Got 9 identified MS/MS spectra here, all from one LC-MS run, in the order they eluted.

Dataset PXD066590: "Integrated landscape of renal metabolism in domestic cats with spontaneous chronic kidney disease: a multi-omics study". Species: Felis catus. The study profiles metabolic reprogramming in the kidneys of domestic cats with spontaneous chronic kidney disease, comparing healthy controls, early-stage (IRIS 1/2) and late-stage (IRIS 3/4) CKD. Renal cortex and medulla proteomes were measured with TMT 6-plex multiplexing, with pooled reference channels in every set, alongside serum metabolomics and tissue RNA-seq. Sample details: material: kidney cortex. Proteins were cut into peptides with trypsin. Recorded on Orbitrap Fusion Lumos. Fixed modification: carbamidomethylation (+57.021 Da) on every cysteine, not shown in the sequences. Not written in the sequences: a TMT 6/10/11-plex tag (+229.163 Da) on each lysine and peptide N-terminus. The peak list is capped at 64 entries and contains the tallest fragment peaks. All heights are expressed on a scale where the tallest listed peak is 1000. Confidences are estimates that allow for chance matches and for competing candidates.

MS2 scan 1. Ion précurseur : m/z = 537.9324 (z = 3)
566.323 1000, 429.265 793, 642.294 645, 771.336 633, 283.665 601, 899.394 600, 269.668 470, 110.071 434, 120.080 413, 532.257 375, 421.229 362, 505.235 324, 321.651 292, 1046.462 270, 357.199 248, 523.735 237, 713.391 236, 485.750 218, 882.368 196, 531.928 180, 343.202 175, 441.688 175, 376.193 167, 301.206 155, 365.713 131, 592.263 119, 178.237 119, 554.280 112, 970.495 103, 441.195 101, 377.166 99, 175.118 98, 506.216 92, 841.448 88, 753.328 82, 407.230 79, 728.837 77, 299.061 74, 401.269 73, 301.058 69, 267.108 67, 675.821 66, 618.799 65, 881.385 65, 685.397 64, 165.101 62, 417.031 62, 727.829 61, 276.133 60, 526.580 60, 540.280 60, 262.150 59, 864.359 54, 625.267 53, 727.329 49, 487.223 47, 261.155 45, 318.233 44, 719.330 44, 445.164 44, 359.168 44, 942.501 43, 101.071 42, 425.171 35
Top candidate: AQHFQEHENSR, very high, 99%
Mods: only the fixed ones
Source protein: Propionyl-CoA carboxylase alpha chain, mitochondrial (PCCA, A0ABI7WMW2)
Protein's organism: Felis catus
Measured neutral mass: 1610.775 Da
Peak annotations:
566.323 1000 [b3], 429.265 793 [b2], 642.294 645 [y5], 771.336 633 [y6], 283.665 601 [b3 2+], 899.394 600 [y7], 269.668 470 [unassigned], 110.071 434 [Imm-H], 120.080 413 [Imm-F], 532.257 375 [parent-NH3 3+], 421.229 362 [b5 2+], 505.235 324 [y4], 321.651 292 [y5 2+], 1046.462 270 [y8], 357.199 248 [b4 2+], 523.735 237 [y8 2+], 713.391 236 [b4], 485.750 218 [b6 2+], 882.368 196 [y7-NH3], 531.928 180 [parent-H2O 3+], 343.202 175 [unassigned], 441.688 175 [y7-NH3 2+], 376.193 167 [y3], 301.206 155 [b1], 365.713 131 [unassigned], 592.263 119 [y9 2+], 178.237 119 [unassigned], 554.280 112 [b7 2+], 970.495 103 [b6], 441.195 101 [y7-H2O 2+], 377.166 99 [y6-H2O 2+], 175.118 98 [y1], 506.216 92 [unassigned], 841.448 88 [b5], 753.328 82 [y6-H2O], 407.230 79 [unassigned], 728.837 77 [unassigned], 299.061 74 [unassigned], 401.269 73 [a2], 301.058 69 [unassigned], 267.108 67 [int(EH)], 675.821 66 [b9 2+], 618.799 65 [b8 2+], 881.385 65 [y7-H2O], 685.397 64 [a4], 165.101 62 [unassigned], 417.031 62 [unassigned], 727.829 61 [unassigned], 276.133 60 [int(FQ)], 526.580 60 [unassigned], 540.280 60 [unassigned], 262.150 59 [y2], 864.359 54 [unassigned], 625.267 53 [y5-NH3], 727.329 49 [unassigned], 487.223 47 [y4-H2O], 261.155 45 [unassigned], 318.233 44 [unassigned], 719.330 44 [unassigned], 445.164 44 [unassigned], 359.168 44 [y3-NH3], 942.501 43 [a6], 101.071 42 [Imm-Q], 425.171 35 [unassigned]

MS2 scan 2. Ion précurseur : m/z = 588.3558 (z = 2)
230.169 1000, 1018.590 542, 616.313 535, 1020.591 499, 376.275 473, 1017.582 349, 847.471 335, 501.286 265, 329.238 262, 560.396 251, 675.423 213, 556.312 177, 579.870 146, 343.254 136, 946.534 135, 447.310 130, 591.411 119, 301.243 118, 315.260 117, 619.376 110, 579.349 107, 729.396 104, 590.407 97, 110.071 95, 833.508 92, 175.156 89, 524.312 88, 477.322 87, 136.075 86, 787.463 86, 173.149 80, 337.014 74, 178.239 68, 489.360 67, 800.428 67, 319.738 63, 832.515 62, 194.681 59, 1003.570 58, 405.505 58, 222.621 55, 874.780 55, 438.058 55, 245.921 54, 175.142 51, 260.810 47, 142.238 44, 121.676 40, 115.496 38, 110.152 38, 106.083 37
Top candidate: VGDDIAK, very high, 98%
Mods: only the fixed ones
Measured neutral mass: 1174.697 Da
Peak annotations:
230.169 1000 [intact tag], 1018.590 542 [unassigned], 616.313 535 [b4], 1020.591 499 [unassigned], 376.275 473 [y1], 1017.582 349 [unassigned], 847.471 335 [y6], 501.286 265 [b3], 329.238 262 [b1], 560.396 251 [y3], 675.423 213 [y4], 556.312 177 [unassigned], 579.870 146 [unassigned], 343.254 136 [unassigned], 946.534 135 [unassigned], 447.310 130 [y2], 591.411 119 [unassigned], 301.243 118 [a1], 315.260 117 [unassigned], 619.376 110 [unassigned], 579.349 107 [parent-H2O 2+], 729.396 104 [b5], 590.407 97 [unassigned], 110.071 95 [unassigned], 833.508 92 [unassigned], 175.156 89 [unassigned], 524.312 88 [unassigned], 477.322 87 [unassigned], 136.075 86 [unassigned], 787.463 86 [unassigned], 173.149 80 [unassigned], 337.014 74 [unassigned], 178.239 68 [unassigned], 489.360 67 [unassigned], 800.428 67 [b6], 319.738 63 [unassigned], 832.515 62 [unassigned], 194.681 59 [unassigned], 1003.570 58 [unassigned], 405.505 58 [unassigned], 222.621 55 [unassigned], 874.780 55 [unassigned], 438.058 55 [unassigned], 245.921 54 [unassigned], 175.142 51 [unassigned], 260.810 47 [unassigned], 142.238 44 [unassigned], 121.676 40 [unassigned], 115.496 38 [unassigned], 110.152 38 [unassigned], 106.083 37 [unassigned]

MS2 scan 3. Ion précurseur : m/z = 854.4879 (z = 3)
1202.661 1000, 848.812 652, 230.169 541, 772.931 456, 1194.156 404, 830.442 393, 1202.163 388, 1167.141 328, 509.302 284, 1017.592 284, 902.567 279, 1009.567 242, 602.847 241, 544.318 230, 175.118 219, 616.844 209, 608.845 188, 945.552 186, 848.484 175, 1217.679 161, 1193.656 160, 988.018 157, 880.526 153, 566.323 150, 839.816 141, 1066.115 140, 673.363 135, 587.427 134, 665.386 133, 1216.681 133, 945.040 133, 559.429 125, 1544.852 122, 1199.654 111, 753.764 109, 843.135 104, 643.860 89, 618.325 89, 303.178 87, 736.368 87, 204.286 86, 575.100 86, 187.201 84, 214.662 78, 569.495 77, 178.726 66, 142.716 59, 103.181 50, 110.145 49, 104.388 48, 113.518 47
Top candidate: KLSDDNTIGKEEIQQR, very high, 99%
Mods: only the fixed ones
Source protein: Spectrin alpha, non-erythrocytic 1 (SPTAN1, A0ABI8AFI9)
Protein's organism: Felis catus
Measured neutral mass: 2560.442 Da
Peak annotations:
1202.661 1000 [unassigned], 848.812 652 [parent-NH3 3+], 230.169 541 [intact tag], 772.931 456 [y11 2+], 1194.156 404 [b15 2+], 830.442 393 [y12 2+], 1202.163 388 [unassigned], 1167.141 328 [unassigned], 509.302 284 [b5 2+], 1017.592 284 [b5], 902.567 279 [b4], 1009.567 242 [b12 2+], 602.847 241 [unassigned], 544.318 230 [y4], 175.118 219 [y1], 616.844 209 [b7 2+], 608.845 188 [y8 2+], 945.552 186 [unassigned], 848.484 175 [parent-H2O 3+], 1217.679 161 [y8 iso1], 1193.656 160 [unassigned], 988.018 157 [y15 2+], 880.526 153 [b10 2+], 566.323 150 [b6 2+], 839.816 141 [unassigned], 1066.115 140 [b13 2+], 673.363 135 [y5], 587.427 134 [b1], 665.386 133 [y9 2+], 1216.681 133 [y8], 945.040 133 [b11 2+], 559.429 125 [a1], 1544.852 122 [y11], 1199.654 111 [y8-NH3], 753.764 109 [unassigned], 843.135 104 [unassigned], 643.860 89 [unassigned], 618.325 89 [unassigned], 303.178 87 [y2], 736.368 87 [unassigned], 204.286 86 [unassigned], 575.100 86 [unassigned], 187.201 84 [unassigned], 214.662 78 [unassigned], 569.495 77 [unassigned], 178.726 66 [unassigned], 142.716 59 [unassigned], 103.181 50 [unassigned], 110.145 49 [unassigned], 104.388 48 [unassigned], 113.518 47 [unassigned]

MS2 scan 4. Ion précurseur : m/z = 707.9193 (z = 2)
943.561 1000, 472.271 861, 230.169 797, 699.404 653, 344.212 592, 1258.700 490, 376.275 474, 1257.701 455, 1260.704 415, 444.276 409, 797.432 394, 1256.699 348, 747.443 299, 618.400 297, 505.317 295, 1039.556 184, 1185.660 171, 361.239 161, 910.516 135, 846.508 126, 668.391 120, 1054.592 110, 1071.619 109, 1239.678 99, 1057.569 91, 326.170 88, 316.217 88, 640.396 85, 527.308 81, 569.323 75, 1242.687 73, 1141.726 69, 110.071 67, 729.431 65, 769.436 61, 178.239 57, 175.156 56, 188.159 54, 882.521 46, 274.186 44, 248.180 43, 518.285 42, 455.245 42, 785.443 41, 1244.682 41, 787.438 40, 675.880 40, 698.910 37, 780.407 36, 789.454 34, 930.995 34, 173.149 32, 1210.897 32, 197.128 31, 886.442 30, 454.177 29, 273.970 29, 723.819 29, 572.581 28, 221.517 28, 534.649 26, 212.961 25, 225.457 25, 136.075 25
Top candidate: NQPVEIEK, very high, 99%
Mods: only the fixed ones
Measured neutral mass: 1413.824 Da
Peak annotations:
943.561 1000 [y6], 472.271 861 [b2], 230.169 797 [intact tag], 699.404 653 [parent-NH3 2+], 344.212 592 [b1], 1258.700 490 [unassigned], 376.275 474 [y1], 1257.701 455 [unassigned], 1260.704 415 [unassigned], 444.276 409 [a2], 797.432 394 [b5], 1256.699 348 [unassigned], 747.443 299 [y4], 618.400 297 [y3], 505.317 295 [y2], 1039.556 184 [b7], 1185.660 171 [unassigned], 361.239 161 [unassigned], 910.516 135 [b6], 846.508 126 [y5], 668.391 120 [b4], 1054.592 110 [y7-NH3], 1071.619 109 [y7], 1239.678 99 [unassigned], 1057.569 91 [unassigned], 326.170 88 [int(PVE)], 316.217 88 [a1], 640.396 85 [a4], 527.308 81 [y7-H2O 2+], 569.323 75 [b3], 1242.687 73 [unassigned], 1141.726 69 [unassigned], 110.071 67 [unassigned], 729.431 65 [y4-H2O], 769.436 61 [a5], 178.239 57 [unassigned], 175.156 56 [unassigned], 188.159 54 [unassigned], 882.521 46 [a6], 274.186 44 [unassigned], 248.180 43 [unassigned], 518.285 42 [unassigned], 455.245 42 [b2-NH3], 785.443 41 [unassigned], 1244.682 41 [unassigned], 787.438 40 [unassigned], 675.880 40 [unassigned], 698.910 37 [parent-H2O 2+], 780.407 36 [b5-NH3], 789.454 34 [unassigned], 930.995 34 [unassigned], 173.149 32 [unassigned], 1210.897 32 [unassigned], 197.128 31 [int(PV)], 886.442 30 [unassigned], 454.177 29 [unassigned], 273.970 29 [unassigned], 723.819 29 [unassigned], 572.581 28 [unassigned], 221.517 28 [unassigned], 534.649 26 [unassigned], 212.961 25 [unassigned], 225.457 25 [unassigned], 136.075 25 [unassigned]

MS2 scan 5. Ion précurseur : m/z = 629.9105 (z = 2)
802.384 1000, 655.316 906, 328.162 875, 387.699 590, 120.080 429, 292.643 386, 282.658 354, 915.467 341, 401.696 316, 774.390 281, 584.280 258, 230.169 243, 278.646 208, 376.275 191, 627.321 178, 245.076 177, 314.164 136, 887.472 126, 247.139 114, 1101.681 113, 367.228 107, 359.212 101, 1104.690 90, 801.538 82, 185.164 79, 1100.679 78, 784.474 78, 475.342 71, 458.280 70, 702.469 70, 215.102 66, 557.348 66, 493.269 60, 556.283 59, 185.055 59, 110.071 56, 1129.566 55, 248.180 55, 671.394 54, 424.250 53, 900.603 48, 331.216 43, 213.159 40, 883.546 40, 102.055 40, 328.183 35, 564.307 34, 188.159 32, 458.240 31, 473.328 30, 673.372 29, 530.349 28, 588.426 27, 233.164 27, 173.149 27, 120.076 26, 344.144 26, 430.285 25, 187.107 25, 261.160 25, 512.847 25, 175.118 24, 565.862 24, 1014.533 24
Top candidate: EVVNIVK, high, 90%
Mods: only the fixed ones
Source protein: VWFA domain-containing protein (VWA8, A0ABI7Y807)
Protein's organism: Felis catus
Measured neutral mass: 1257.806 Da
Peak annotations:
802.384 1000 [unassigned], 655.316 906 [unassigned], 328.162 875 [unassigned], 387.699 590 [unassigned], 120.080 429 [unassigned], 292.643 386 [unassigned], 282.658 354 [unassigned], 915.467 341 [unassigned], 401.696 316 [unassigned], 774.390 281 [unassigned], 584.280 258 [unassigned], 230.169 243 [intact tag], 278.646 208 [unassigned], 376.275 191 [y1], 627.321 178 [unassigned], 245.076 177 [unassigned], 314.164 136 [unassigned], 887.472 126 [unassigned], 247.139 114 [unassigned], 1101.681 113 [unassigned], 367.228 107 [unassigned], 359.212 101 [b1], 1104.690 90 [unassigned], 801.538 82 [y5], 185.164 79 [unassigned], 1100.679 78 [unassigned], 784.474 78 [b5], 475.342 71 [y2], 458.280 70 [b2], 702.469 70 [y4], 215.102 66 [unassigned], 557.348 66 [b3], 493.269 60 [unassigned], 556.283 59 [unassigned], 185.055 59 [unassigned], 110.071 56 [unassigned], 1129.566 55 [unassigned], 248.180 55 [unassigned], 671.394 54 [b4], 424.250 53 [unassigned], 900.603 48 [y6], 331.216 43 [a1], 213.159 40 [unassigned], 883.546 40 [b6], 102.055 40 [Imm-E], 328.183 35 [unassigned], 564.307 34 [unassigned], 188.159 32 [unassigned], 458.240 31 [unassigned], 473.328 30 [unassigned], 673.372 29 [unassigned], 530.349 28 [unassigned], 588.426 27 [y3], 233.164 27 [unassigned], 173.149 27 [unassigned], 120.076 26 [unassigned], 344.144 26 [unassigned], 430.285 25 [a2], 187.107 25 [unassigned], 261.160 25 [unassigned], 512.847 25 [unassigned], 175.118 24 [unassigned], 565.862 24 [unassigned], 1014.533 24 [unassigned]

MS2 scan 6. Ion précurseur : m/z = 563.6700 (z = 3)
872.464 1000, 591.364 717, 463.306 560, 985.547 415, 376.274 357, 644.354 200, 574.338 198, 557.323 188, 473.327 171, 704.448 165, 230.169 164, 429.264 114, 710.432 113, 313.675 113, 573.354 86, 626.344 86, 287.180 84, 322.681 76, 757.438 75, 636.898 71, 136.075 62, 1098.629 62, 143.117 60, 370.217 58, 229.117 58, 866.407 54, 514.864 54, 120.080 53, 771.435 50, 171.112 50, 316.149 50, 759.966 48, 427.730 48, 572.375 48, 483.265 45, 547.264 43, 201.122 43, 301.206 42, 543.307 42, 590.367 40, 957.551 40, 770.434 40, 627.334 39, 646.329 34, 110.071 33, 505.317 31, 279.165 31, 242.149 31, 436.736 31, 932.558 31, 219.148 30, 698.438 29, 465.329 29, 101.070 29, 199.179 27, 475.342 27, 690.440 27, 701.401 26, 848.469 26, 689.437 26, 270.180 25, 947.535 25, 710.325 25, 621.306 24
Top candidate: AQQSLDLIQSK, very high, 99%
Mods: only the fixed ones
Source protein: Ribosome receptor lysine/proline rich domain-containing protein (KTN1, A0ABI7YP03)
Protein's organism: Felis catus
Measured neutral mass: 1687.988 Da
Peak annotations:
872.464 1000 [b6], 591.364 717 [y3], 463.306 560 [y2], 985.547 415 [b7], 376.274 357 [y1], 644.354 200 [b4], 574.338 198 [y3-NH3], 557.323 188 [b3], 473.327 171 [unassigned], 704.448 165 [y4], 230.169 164 [intact tag], 429.264 114 [b2], 710.432 113 [unassigned], 313.675 113 [unassigned], 573.354 86 [y3-H2O], 626.344 86 [b4-H2O], 287.180 84 [y3-H2O 2+], 322.681 76 [unassigned], 757.438 75 [b5], 636.898 71 [unassigned], 136.075 62 [unassigned], 1098.629 62 [b8], 143.117 60 [unassigned], 370.217 58 [unassigned], 229.117 58 [int(LD)], 866.407 54 [unassigned], 514.864 54 [unassigned], 120.080 53 [unassigned], 771.435 50 [unassigned], 171.112 50 [unassigned], 316.149 50 [int(SLD)], 759.966 48 [unassigned], 427.730 48 [unassigned], 572.375 48 [unassigned], 483.265 45 [unassigned], 547.264 43 [unassigned], 201.122 43 [int(SL)], 301.206 42 [b1], 543.307 42 [unassigned], 590.367 40 [unassigned], 957.551 40 [a7], 770.434 40 [unassigned], 627.334 39 [unassigned], 646.329 34 [unassigned], 110.071 33 [unassigned], 505.317 31 [unassigned], 279.165 31 [unassigned], 242.149 31 [int(IQ)], 436.736 31 [unassigned], 932.558 31 [y6], 219.148 30 [unassigned], 698.438 29 [unassigned], 465.329 29 [unassigned], 101.070 29 [Imm-Q], 199.179 27 [unassigned], 475.342 27 [unassigned], 690.440 27 [unassigned], 701.401 26 [unassigned], 848.469 26 [unassigned], 689.437 26 [unassigned], 270.180 25 [unassigned], 947.535 25 [unassigned], 710.325 25 [unassigned], 621.306 24 [unassigned]

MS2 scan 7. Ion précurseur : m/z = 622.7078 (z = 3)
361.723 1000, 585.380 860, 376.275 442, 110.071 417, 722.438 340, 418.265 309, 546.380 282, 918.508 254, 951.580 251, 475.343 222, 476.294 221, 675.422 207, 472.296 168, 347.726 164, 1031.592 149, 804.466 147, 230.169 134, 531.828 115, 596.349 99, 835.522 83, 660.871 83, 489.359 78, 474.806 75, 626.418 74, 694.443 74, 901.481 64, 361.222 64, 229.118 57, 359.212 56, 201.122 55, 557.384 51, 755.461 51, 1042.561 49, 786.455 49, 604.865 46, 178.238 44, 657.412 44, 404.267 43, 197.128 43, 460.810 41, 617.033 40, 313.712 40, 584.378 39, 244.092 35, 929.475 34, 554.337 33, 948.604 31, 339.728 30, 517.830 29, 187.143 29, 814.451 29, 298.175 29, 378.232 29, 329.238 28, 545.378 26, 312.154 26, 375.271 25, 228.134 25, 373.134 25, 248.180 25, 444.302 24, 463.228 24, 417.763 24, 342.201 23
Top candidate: ELLHLLNEEAVK, very high, 99%
Mods: only the fixed ones
Source protein: Alpha-2-macroglobulin (A2M, A0ABI7YCN6)
Protein's organism: Felis catus
Measured neutral mass: 1865.102 Da
Peak annotations:
361.723 1000 [b4 2+], 585.380 860 [b3], 376.275 442 [y1], 110.071 417 [Imm-H], 722.438 340 [b4], 418.265 309 [b5 2+], 546.380 282 [y3], 918.508 254 [y6], 951.580 251 [unassigned], 475.343 222 [y2], 476.294 221 [unassigned], 675.422 207 [y4], 472.296 168 [b2], 347.726 164 [unassigned], 1031.592 149 [y7], 804.466 147 [y5], 230.169 134 [intact tag], 531.828 115 [b7 2+], 596.349 99 [b8 2+], 835.522 83 [b5], 660.871 83 [b9 2+], 489.359 78 [unassigned], 474.806 75 [b6 2+], 626.418 74 [unassigned], 694.443 74 [a4], 901.481 64 [y6-NH3], 361.222 64 [unassigned], 229.118 57 [unassigned], 359.212 56 [b1], 201.122 55 [unassigned], 557.384 51 [a3], 755.461 51 [unassigned], 1042.561 49 [unassigned], 786.455 49 [y5-H2O], 604.865 46 [unassigned], 178.238 44 [unassigned], 657.412 44 [y4-H2O], 404.267 43 [unassigned], 197.128 43 [unassigned], 460.810 41 [unassigned], 617.033 40 [parent-NH3 3+], 313.712 40 [unassigned], 584.378 39 [unassigned], 244.092 35 [int(NE)], 929.475 34 [unassigned], 554.337 33 [unassigned], 948.604 31 [b6], 339.728 30 [unassigned], 517.830 29 [unassigned], 187.143 29 [unassigned], 814.451 29 [unassigned], 298.175 29 [unassigned], 378.232 29 [unassigned], 329.238 28 [unassigned], 545.378 26 [unassigned], 312.154 26 [unassigned], 375.271 25 [unassigned], 228.134 25 [int(LN)], 373.134 25 [int(NEE)], 248.180 25 [unassigned], 444.302 24 [a2], 463.228 24 [unassigned], 417.763 24 [unassigned], 342.201 23 [unassigned]

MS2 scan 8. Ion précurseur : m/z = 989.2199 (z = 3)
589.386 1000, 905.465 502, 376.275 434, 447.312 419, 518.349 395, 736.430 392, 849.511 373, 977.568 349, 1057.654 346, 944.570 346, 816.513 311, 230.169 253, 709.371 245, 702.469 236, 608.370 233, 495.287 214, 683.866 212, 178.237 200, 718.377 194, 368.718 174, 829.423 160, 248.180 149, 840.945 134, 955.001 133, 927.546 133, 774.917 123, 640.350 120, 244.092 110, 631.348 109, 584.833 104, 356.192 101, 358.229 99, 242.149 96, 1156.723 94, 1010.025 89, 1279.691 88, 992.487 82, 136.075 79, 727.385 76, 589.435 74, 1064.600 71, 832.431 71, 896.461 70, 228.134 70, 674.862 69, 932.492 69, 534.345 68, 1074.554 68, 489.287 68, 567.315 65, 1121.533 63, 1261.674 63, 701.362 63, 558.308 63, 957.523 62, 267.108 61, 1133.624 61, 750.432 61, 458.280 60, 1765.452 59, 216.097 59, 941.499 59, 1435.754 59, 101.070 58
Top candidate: QHLQIQSSQSSLNEVIQNIAAAK, very high, 99%
Mods: only the fixed ones
Source protein: Glycine N-acyltransferase-like protein (GLYAT, A0ABI7YFY7)
Protein's organism: Felis catus
Measured neutral mass: 2964.638 Da
Peak annotations:
589.386 1000 [y4], 905.465 502 [b14 2+], 376.275 434 [y1], 447.312 419 [y2], 518.349 395 [y3], 736.430 392 [b4], 849.511 373 [b5], 977.568 349 [b6], 1057.654 346 [y8], 944.570 346 [y7], 816.513 311 [y6], 230.169 253 [intact tag], 709.371 245 [unassigned], 702.469 236 [y5], 608.370 233 [b3], 495.287 214 [b2], 683.866 212 [b10 2+], 178.237 200 [unassigned], 718.377 194 [b11-H2O 2+], 368.718 174 [b4 2+], 829.423 160 [unassigned], 248.180 149 [unassigned], 840.945 134 [b13 2+], 955.001 133 [b15 2+], 927.546 133 [y7-NH3], 774.917 123 [b12-H2O 2+], 640.350 120 [b9 2+], 244.092 110 [int(NE)], 631.348 109 [b9-H2O 2+], 584.833 104 [unassigned], 356.192 101 [int(IQN)], 358.229 99 [b1], 242.149 96 [int(LQ)], 1156.723 94 [y9], 1010.025 89 [unassigned], 1279.691 88 [b9], 992.487 82 [unassigned], 136.075 79 [unassigned], 727.385 76 [b11 2+], 589.435 74 [unassigned], 1064.600 71 [b7], 832.431 71 [b13-NH3 2+], 896.461 70 [b14-H2O 2+], 228.134 70 [int(LN)], 674.862 69 [b10-H2O 2+], 932.492 69 [unassigned], 534.345 68 [unassigned], 1074.554 68 [unassigned], 489.287 68 [b6 2+], 567.315 65 [b8-H2O 2+], 1121.533 63 [unassigned], 1261.674 63 [b9-H2O], 701.362 63 [unassigned], 558.308 63 [unassigned], 957.523 62 [unassigned], 267.108 61 [unassigned], 1133.624 61 [b8-H2O], 750.432 61 [unassigned], 458.280 60 [unassigned], 1765.452 59 [unassigned], 216.097 59 [int(QS)], 941.499 59 [unassigned], 1435.754 59 [b11-H2O], 101.070 58 [Imm-Q]

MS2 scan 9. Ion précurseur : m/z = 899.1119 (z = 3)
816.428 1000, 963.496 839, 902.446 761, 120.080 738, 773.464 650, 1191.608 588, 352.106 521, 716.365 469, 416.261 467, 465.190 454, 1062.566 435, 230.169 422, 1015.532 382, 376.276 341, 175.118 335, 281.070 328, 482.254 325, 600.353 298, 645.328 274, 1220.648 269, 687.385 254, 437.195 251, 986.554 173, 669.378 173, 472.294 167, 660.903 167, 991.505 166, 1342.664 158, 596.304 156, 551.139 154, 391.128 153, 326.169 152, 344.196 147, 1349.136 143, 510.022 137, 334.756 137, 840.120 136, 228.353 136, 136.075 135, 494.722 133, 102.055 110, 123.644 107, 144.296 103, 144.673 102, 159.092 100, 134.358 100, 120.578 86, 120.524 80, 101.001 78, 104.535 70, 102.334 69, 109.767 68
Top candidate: ELQSEFVEVM(+15.99)NEIWANDQIR, very high, 99%
Mods: oxidation on M10
Source protein: enoyl-CoA hydratase (HADHA, A0ABI7XMS2)
Protein's organism: Felis catus
Measured neutral mass: 2694.314 Da
Peak annotations:
816.428 1000 [b5], 963.496 839 [b6], 902.446 761 [y7], 120.080 738 [Imm-F], 773.464 650 [unassigned], 1191.608 588 [b8], 352.106 521 [unassigned], 716.365 469 [y6], 416.261 467 [y3], 465.190 454 [unassigned], 1062.566 435 [b7], 230.169 422 [intact tag], 1015.532 382 [y8], 376.276 341 [unassigned], 175.118 335 [y1], 281.070 328 [unassigned], 482.254 325 [unassigned], 600.353 298 [b3], 645.328 274 [y5], 1220.648 269 [unassigned], 687.385 254 [b4], 437.195 251 [unassigned], 986.554 173 [unassigned], 669.378 173 [b4-H2O], 472.294 167 [b2], 660.903 167 [unassigned], 991.505 166 [unassigned], 1342.664 158 [unassigned], 596.304 156 [unassigned], 551.139 154 [unassigned], 391.128 153 [int(M(+15.99)NE)], 326.169 152 [unassigned], 344.196 147 [unassigned], 1349.136 143 [unassigned], 510.022 137 [unassigned], 334.756 137 [unassigned], 840.120 136 [unassigned], 228.353 136 [unassigned], 136.075 135 [unassigned], 494.722 133 [unassigned], 102.055 110 [Imm-E], 123.644 107 [unassigned], 144.296 103 [unassigned], 144.673 102 [unassigned], 159.092 100 [Imm-W], 134.358 100 [unassigned], 120.578 86 [unassigned], 120.524 80 [unassigned], 101.001 78 [unassigned], 104.535 70 [unassigned], 102.334 69 [unassigned], 109.767 68 [unassigned]